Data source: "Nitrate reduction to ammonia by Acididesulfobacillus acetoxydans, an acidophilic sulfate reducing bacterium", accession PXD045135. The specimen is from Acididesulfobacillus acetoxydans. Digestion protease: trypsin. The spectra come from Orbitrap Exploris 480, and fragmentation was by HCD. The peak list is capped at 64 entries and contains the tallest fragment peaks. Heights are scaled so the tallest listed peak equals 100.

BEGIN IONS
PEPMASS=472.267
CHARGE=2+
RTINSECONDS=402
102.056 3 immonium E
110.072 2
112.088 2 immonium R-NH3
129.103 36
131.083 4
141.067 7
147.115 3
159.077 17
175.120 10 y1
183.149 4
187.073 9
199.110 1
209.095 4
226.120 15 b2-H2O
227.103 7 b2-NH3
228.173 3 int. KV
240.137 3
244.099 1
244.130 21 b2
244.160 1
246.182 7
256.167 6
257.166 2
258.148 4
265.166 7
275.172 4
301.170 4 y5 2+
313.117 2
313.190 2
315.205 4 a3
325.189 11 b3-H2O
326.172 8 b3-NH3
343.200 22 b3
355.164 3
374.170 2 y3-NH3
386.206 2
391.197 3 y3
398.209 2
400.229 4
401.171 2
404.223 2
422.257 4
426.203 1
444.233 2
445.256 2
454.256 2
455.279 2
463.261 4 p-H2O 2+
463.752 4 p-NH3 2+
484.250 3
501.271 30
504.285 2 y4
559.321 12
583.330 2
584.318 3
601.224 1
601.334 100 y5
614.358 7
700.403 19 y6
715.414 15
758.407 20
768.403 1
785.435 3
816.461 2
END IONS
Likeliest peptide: DKVPISER (99%)
Mods: none
Chemical formula: C40H70N12O14
Explained intensity: 49%
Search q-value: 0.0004
Neutral mass: 942.519 Da